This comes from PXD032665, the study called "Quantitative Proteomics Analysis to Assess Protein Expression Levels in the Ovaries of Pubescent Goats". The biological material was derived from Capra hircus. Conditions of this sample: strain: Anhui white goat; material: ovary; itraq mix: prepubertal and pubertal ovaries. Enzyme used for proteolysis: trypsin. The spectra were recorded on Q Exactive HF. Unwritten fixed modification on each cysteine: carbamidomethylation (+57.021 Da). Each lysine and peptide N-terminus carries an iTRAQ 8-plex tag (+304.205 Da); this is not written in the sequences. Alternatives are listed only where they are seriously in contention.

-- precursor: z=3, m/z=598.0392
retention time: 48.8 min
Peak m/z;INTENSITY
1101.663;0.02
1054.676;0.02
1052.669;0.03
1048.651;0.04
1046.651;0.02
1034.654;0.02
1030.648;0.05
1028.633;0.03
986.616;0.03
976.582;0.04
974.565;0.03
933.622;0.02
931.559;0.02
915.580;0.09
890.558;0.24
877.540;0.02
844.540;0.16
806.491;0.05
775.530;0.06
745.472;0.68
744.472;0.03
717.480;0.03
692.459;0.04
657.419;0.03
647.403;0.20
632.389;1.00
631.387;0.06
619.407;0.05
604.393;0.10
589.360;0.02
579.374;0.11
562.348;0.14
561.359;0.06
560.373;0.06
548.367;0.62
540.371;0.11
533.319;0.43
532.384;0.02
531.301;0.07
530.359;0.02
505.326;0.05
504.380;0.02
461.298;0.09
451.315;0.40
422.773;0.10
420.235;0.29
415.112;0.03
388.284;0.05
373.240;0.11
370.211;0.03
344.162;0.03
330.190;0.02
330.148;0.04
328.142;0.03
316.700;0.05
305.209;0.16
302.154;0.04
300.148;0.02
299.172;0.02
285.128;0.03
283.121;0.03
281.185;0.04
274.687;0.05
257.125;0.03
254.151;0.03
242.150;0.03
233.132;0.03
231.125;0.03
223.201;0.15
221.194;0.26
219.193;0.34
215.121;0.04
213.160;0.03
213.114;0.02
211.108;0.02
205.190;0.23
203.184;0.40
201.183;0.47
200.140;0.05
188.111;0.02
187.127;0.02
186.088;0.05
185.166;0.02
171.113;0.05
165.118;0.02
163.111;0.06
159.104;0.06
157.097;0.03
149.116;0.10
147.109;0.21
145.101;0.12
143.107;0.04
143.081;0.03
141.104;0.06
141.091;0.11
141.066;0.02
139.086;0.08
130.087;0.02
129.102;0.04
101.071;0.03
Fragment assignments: 632.39 (b3) | 745.47 (b4) | 533.32 (b2) | 451.32 (y1) | 420.24 (b1) | 305.21 (cleaved tag) | 844.54 (b5) | 562.35 (y2-NH3) | 579.37 (y2) | 604.39 (a3) | 915.58 (b6) | 561.36 (y2-H2O) | 806.49 (y4) | 505.33 (a2) | 692.46 (y3) | 257.13 (internal AAN) | 101.07 (imm(Q)) | 986.62 (b7) | 717.48 (a4) | 242.15 (internal VAA) | 877.54 (y5) | 931.56 (y6-NH3) | 299.17 (internal ANL)
Top candidate: DLVIVAANLQK
Estimated confidence: 99%
Modified residues: only the fixed ones
Elemental formula: C67[13C]14H142N20[15N]2O22
Monoisotopic mass: 1791.1079 Da
Precursor error: -6.8 ppm
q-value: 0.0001
Observed mass: 1791.096 Da